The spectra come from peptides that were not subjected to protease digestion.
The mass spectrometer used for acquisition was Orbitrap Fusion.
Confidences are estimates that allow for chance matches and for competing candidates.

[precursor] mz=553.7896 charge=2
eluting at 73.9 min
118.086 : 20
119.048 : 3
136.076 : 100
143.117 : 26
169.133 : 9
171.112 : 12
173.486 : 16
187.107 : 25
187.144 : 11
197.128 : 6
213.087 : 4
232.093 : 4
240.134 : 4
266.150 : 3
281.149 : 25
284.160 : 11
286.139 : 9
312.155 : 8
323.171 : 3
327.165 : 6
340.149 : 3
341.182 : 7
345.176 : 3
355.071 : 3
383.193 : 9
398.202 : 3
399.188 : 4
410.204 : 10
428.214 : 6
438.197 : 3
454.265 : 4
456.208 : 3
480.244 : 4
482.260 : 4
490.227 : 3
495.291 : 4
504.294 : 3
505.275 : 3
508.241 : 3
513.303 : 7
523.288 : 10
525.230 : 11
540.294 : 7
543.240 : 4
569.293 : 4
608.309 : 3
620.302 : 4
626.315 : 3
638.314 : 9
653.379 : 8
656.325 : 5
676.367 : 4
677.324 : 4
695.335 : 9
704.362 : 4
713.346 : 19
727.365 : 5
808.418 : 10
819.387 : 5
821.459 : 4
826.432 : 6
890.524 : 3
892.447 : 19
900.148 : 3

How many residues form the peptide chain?
11 residues long.

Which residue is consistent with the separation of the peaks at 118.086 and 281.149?
The difference is 163.063, which corresponds to tyrosine (Y), residue mass 163.063.

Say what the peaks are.
y1 +V = 118.09, y2 +Y = 281.15, b2 +AV = 171.11, b3 +D = 286.14, b4 +P = 383.19, b5 +V = 482.26, b6 +S = 569.29, b7 +G = 626.32, b8 +S = 713.35, b9 +L = 826.43, b7-H2O = 608.31, b8-H2O = 695.34, b9-H2O = 808.42, a2 = 143.12, a5 = 454.27, internal PV-CO = 169.13, internal VS = 187.11, internal PV = 197.13, internal DP = 213.09, internal SGS = 232.09, internal PVS-H2O = 266.15, internal PVS = 284.16, internal VDP = 312.16, internal PVSG = 341.18, internal SGSL = 345.18, internal DPVS = 399.19, internal PVSGS = 428.21, immonium Y = 136.08

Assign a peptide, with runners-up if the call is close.
AVDPVSGSLYV (confident)

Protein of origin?
Teneurin-2 (TENM2, Q9NT68), residues 1292 to 1302.